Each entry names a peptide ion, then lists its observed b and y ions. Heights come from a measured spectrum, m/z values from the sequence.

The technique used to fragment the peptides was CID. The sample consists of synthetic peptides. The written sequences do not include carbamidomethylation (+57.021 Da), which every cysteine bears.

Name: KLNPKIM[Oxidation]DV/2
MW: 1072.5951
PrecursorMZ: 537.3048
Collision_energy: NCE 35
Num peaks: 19
227.145 2 b4^2
233.113 5 y2
242.186 10 b2
311.167 10 y5^2
356.229 19 b3
380.149 13 y3
421.252 11 b7^2
453.282 3 b4
473.257 11 y8^2
478.765 100 b8^2
493.233 13 y4
581.377 10 b5
621.328 6 y5
694.461 14 b6
718.380 56 y6
832.423 46 y7
841.496 8 b7
945.507 36 y8
956.523 3 b8

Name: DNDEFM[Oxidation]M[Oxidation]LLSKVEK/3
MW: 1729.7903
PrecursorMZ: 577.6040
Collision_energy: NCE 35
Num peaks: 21
230.077 7 b2
276.155 8 y2
295.679 2 y5^2
345.104 4 b3
352.221 4 y6^2
375.224 3 y3
408.763 2 y7^2
474.147 3 b4
482.281 8 y8^2
503.319 2 y4
555.799 18 y9^2
590.351 2 y5
621.215 2 b5
629.333 67 y10^2
693.854 34 y11^2
703.435 2 y6
728.328 2 b12^2
751.367 100 y12^2
768.250 2 b6
808.389 4 y13^2
816.519 2 y7

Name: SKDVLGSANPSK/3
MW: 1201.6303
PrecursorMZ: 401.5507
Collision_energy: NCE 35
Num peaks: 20
147.113 7 y1
216.134 3 b2
258.642 100 y5^2
272.160 45 b5^2
300.671 10 b6^2
302.158 24 y6^2
331.161 97 b3
344.187 10 b7^2
379.706 21 b8^2
387.211 7 y8^2
430.230 34 b4
436.745 17 y9^2
445.241 38 y4
485.254 7 b10^2
516.278 21 y5
528.770 14 b11^2
543.314 52 b5
600.335 10 b6
603.310 10 y6
660.331 48 y7

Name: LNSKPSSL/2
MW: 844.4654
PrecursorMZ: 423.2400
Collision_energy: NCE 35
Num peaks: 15
132.102 4 y1
219.134 3 y2
228.134 40 b2
306.166 1 y3
314.177 2 b6^2
315.166 6 b3
357.693 31 b7^2
366.698 17 y7^2
403.219 13 y4
443.261 3 b4
531.314 10 y5
618.346 100 y6
627.346 2 b6
714.378 10 b7
732.389 13 y7

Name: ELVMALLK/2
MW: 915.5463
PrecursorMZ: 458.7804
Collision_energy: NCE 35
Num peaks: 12
147.113 9 y1
243.134 10 b2
260.197 63 y2
288.183 3 y5^2
337.717 39 y6^2
342.202 4 b3
373.281 89 y3
444.318 100 y4
544.280 3 b5
575.359 71 y5
657.364 1 b6
674.427 27 y6

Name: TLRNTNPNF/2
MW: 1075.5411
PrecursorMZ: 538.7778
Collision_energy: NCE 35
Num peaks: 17
166.086 2 y1
215.139 2 b2
280.129 4 y2
350.690 1 b6^2
371.240 3 b3
377.182 78 y3
399.217 7 b7^2
431.712 2 y7^2
456.238 45 b8^2
485.283 1 b4
491.225 5 y4
586.331 5 b5
700.374 100 b6
706.315 1 y6
797.426 2 b7
862.417 5 y7
911.469 3 b8

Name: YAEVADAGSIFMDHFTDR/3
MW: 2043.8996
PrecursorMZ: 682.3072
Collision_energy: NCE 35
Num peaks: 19
235.108 9 b2
364.150 11 b3
395.678 13 y6^2
463.219 9 b4
534.256 7 b5
591.274 3 y9^2
634.790 2 y10^2
649.283 3 b6
663.301 19 y11^2
698.819 15 y12^2
720.320 3 b7
756.333 40 y13^2
777.341 1 b8
790.348 1 y6
791.851 100 y14^2
841.386 54 y15^2
905.907 98 y16^2
941.425 13 y17^2
1068.457 1 y8

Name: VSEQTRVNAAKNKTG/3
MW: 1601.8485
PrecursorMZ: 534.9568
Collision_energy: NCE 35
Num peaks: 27
187.108 3 b2
309.682 2 y6^2
345.201 1 y7^2
351.182 1 b6^2
400.717 12 b7^2
402.222 1 y8^2
419.225 2 y4
444.209 4 b4
451.756 2 y9^2
457.738 3 b8^2
493.257 4 b9^2
528.775 37 b10^2
529.807 2 y10^2
547.320 5 y5
580.331 16 y11^2
618.357 6 y6
644.360 23 y12^2
649.844 4 b12^2
689.394 2 y7
701.358 6 b6
708.881 78 y13^2
713.892 48 b13^2
752.397 100 y14^2
800.426 3 b7
803.437 3 y8
902.505 1 y9
1056.543 1 b10

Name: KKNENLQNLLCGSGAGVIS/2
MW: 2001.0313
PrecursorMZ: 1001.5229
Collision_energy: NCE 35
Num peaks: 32
500.283 2 b4
541.801 2 b9^2
590.314 1 y7
598.343 2 b10^2
614.326 2 b5
647.336 3 y8
678.359 1 b11^2
706.869 1 b12^2
727.410 11 b6
750.385 2 b13^2
778.896 4 b14^2
807.367 10 y9
814.415 9 b15^2
842.925 7 b16^2
855.468 12 b7
892.460 62 b17^2
920.451 13 y10
937.475 5 y18^2
949.002 100 b18^2
969.511 23 b8
1033.535 3 y11
1082.595 15 b9
1147.578 3 y12
1195.679 21 b10
1275.636 3 y13
1355.710 11 b11
1412.731 3 b12
1499.763 5 b13
1502.763 1 y15
1556.785 2 b14
1627.822 2 b15
1745.849 1 y17

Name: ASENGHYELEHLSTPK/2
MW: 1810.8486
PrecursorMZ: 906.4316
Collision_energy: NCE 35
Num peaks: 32
345.213 4 y3
432.245 7 y4
527.282 1 y9^2
545.329 7 y5
596.242 12 b6
608.814 2 y10^2
634.271 8 b11^2
677.344 13 y11^2
682.388 21 y6
690.813 8 b12^2
705.854 8 y12^2
734.329 3 b13^2
759.306 16 b7
762.876 28 y13^2
784.852 9 b14^2
811.431 17 y7
827.397 5 y14^2
833.379 2 b15^2
870.913 13 y15^2
888.348 100 b8
924.515 17 y8
1001.432 11 b9
1053.557 25 y9
1130.475 20 b10
1216.621 44 y10
1267.534 11 b11
1353.680 7 y11
1380.618 23 b12
1410.701 4 y12
1467.650 6 b13
1524.744 3 y13
1568.698 14 b14

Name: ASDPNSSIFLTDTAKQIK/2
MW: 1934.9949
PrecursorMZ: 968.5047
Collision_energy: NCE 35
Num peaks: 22
371.156 1 b4
516.350 2 y4
587.388 1 y5
659.263 2 b7
688.435 8 y6
726.409 2 y13^2
772.347 4 b8
803.462 6 y7
831.957 100 y15^2
838.910 2 b16^2
889.470 7 y16^2
895.452 3 b17^2
904.510 14 y8
919.416 4 b9
1017.594 10 y9
1032.500 3 b10
1164.662 24 y10
1248.574 2 b12
1277.746 7 y11
1364.778 4 y12
1420.659 1 b14
1451.810 3 y13

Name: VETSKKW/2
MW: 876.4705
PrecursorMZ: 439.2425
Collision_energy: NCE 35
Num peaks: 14
205.097 12 y1
229.118 41 b2
325.187 23 y5^2
330.166 6 b3
333.192 12 y2
337.198 3 b6^2
389.708 19 y6^2
417.198 19 b4
461.287 2 y3
545.293 6 b5
548.319 16 y4
649.367 100 y5
673.388 14 b6
778.409 6 y6

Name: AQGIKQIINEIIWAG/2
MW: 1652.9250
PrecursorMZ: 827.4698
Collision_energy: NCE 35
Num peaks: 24
333.156 12 y3
370.208 3 b4
446.240 5 y4
483.790 2 b9^2
498.303 2 b5
548.311 7 b10^2
559.324 2 y5
604.854 23 b11^2
626.362 4 b6
661.396 18 b12^2
688.366 3 y6
699.411 2 y12^2
739.446 8 b7
754.435 71 b13^2
789.954 100 b14^2
791.951 2 y14^2
802.409 5 y7
852.530 12 b8
915.493 2 y8
966.573 4 b9
1095.616 5 b10
1208.700 19 b11
1284.731 2 y11
1321.784 39 b12